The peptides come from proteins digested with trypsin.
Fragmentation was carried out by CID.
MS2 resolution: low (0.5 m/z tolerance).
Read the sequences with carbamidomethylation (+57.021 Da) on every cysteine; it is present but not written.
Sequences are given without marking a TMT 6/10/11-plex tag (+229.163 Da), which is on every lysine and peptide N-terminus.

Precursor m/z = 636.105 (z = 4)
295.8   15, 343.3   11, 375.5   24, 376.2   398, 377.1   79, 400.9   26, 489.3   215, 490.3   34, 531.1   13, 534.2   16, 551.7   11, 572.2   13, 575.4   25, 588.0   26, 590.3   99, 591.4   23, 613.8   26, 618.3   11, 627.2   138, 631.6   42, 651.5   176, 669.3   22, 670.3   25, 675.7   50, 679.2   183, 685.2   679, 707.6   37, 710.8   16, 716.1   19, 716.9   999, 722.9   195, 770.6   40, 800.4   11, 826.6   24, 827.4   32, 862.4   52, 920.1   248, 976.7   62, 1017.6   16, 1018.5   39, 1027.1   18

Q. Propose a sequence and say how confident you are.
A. VLYFGDHIYSDLADLTLK (confident)

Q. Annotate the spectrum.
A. [(376.2, "y1"), (377.1, "y1 iso1"), (489.3, "y2"), (490.3, "y2 iso1"), (588.0, "b8^2"), (590.3, "y3"), (591.4, "y3 iso1"), (631.6, "p-H2O^4"), (669.3, "b9^2"), (770.6, "b11^2"), (862.4, "b13^2"), (920.1, "b14^2"), (976.7, "b15^2")]

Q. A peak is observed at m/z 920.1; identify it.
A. Assignment for m/z 920.1: b14^2, i.e. the first 14 residues (VLYFGDHIYSDLAD), charge 2+.